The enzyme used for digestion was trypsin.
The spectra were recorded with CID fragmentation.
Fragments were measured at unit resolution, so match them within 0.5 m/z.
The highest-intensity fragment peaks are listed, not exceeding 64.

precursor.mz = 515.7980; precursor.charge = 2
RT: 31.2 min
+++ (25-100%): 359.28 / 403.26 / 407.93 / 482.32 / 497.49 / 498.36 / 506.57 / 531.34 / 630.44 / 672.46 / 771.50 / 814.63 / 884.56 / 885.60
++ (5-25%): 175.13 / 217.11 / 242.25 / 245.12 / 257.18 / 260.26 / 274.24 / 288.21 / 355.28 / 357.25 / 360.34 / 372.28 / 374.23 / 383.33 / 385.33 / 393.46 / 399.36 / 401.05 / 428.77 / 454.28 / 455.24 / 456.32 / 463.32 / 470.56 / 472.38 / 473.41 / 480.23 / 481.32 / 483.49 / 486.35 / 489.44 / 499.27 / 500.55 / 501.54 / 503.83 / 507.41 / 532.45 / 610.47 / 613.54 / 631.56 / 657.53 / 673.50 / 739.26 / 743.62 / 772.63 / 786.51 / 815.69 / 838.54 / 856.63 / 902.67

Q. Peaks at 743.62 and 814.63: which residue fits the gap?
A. The step is 71.01; alanine (A) has residue mass 71.04 and matches it.

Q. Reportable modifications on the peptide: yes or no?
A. Negative.

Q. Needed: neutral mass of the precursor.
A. Applying (m/z − 1.00728) × 2 yields 1029.581 Da.

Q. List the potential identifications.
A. SEAIRDVLK
Confidence: firm

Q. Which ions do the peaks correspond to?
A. {"b2": 217.11, "y2-H2O": 242.25, "b3": 288.21, "y3": 359.28, "y3 isotope": 360.34, "y6++": 372.28, "b4-H2O": 383.33, "y7++": 407.93, "y8-H2O++": 463.32, "y8++": 472.38, "p-H2O++": 506.57, "y5-NH3": 613.54, "y5": 630.44, "y5 isotope": 631.56, "b6": 672.46, "b6 isotope": 673.50, "y6": 743.62, "b7": 771.50, "b7 isotope": 772.63, "y7": 814.63, "y7 isotope": 815.69, "b8": 884.56, "b8 isotope": 885.60}

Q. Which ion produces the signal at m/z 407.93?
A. m/z 407.93 represents y7++, namely the last 7 residues (AIRDVLK), charge 2+.

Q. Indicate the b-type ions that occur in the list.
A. b2, b3, b6, b7 and b8.